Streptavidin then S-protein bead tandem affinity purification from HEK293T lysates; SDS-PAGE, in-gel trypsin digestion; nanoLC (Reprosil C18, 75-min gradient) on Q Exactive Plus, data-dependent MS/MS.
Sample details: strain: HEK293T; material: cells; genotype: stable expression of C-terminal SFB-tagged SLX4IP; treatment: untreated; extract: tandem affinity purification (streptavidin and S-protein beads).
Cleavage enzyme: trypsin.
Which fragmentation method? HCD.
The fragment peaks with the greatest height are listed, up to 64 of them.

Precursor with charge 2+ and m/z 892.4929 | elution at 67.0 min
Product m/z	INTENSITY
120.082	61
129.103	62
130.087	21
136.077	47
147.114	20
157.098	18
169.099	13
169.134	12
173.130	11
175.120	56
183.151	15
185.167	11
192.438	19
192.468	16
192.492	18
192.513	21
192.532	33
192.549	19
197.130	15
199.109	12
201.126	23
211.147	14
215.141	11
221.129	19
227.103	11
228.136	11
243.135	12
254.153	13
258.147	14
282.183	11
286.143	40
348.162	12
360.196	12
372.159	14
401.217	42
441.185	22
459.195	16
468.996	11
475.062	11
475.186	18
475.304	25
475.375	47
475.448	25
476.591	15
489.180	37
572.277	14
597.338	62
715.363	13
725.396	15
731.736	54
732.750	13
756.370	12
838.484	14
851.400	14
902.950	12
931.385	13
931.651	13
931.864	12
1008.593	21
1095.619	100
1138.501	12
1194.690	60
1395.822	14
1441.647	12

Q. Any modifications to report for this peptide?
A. Yes, list oxidation on M3.

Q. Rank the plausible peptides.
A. ELM[Oxidation]SLVSGLLQPVPER
Confidence in the match: 0.99

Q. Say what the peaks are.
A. [(1095.619, "y10"), (597.338, "y5"), (1194.690, "y11"), (175.120, "y1"), (401.217, "y3"), (1008.593, "y9"), (459.195, "b4-H2O"), (725.396, "y6"), (572.277, "b5-H2O"), (838.484, "y7"), (372.159, "b3-H2O"), (258.147, "internal-SGL"), (348.162, "internal-LM[Oxidation]S"), (243.135, "b2"), (215.141, "a2")]